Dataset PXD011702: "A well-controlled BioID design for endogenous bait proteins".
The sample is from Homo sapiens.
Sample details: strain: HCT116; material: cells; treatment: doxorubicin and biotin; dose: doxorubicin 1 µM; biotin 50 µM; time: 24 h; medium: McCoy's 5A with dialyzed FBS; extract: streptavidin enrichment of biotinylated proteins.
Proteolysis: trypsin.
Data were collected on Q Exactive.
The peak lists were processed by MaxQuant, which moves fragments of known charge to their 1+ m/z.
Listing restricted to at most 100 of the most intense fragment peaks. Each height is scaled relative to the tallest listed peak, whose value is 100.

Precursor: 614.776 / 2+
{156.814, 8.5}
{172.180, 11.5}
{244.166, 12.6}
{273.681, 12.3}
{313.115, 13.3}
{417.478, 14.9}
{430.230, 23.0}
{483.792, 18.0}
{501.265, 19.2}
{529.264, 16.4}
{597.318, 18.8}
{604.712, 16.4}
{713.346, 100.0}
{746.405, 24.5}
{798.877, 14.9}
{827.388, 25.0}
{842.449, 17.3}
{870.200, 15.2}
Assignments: y(4) = 430.230, y(5) +A = 501.265, y(7) +PD = 713.346, y(8) +N = 827.388
Proposed peptide: ADSQNPDAPEGK, probability 0.90
Chemical formula: C49H77N15O22; Monoisotopic mass: 1227.5368 Da; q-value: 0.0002; Protein's organism: Homo sapiens; Precursor neutral mass: 1227.537 Da; Cleavage: one end was not made by the enzyme; Order taken from the database: A1-Q4, P6-D7, P9-K12